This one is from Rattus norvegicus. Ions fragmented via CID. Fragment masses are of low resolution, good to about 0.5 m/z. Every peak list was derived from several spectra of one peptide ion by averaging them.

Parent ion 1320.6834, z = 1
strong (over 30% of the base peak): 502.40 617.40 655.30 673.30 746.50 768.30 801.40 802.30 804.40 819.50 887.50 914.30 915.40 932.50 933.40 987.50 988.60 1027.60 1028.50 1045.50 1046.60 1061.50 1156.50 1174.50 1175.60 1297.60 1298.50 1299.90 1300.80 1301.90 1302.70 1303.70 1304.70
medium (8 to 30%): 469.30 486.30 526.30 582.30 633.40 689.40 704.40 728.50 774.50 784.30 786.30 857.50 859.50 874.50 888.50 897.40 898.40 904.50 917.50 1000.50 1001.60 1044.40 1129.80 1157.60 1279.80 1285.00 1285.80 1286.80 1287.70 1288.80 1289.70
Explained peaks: y4 (502.40); y5 (617.40); b5 (704.40); y6-18 (728.50); y6 (746.50); b6-18 (801.40); b6 (819.50); y7-17 (857.50); y7 (874.50); a7 (904.50); b7-18 (914.30); b7 (932.50); b7 13C (933.40); y8 (987.50); y8 13C (988.60); b8-18 (1027.60); b8 (1045.50); b8 13C (1046.60); b9-18 (1156.50); b9-18 13C (1157.60); b9 (1174.50); b9 13C (1175.60); precursor-18 (1302.70)
Potential peptides:
1) WFLQEDILEK: confident
Formula: C63H93N13O18
Share of listed intensity explained: 46%
Protein match: Arylacetamide deacetylase (Aadac, Q9QZH8)
Position in protein: 165-174
Organism: Rattus norvegicus
Order not fixed by the main ion series: W1-F2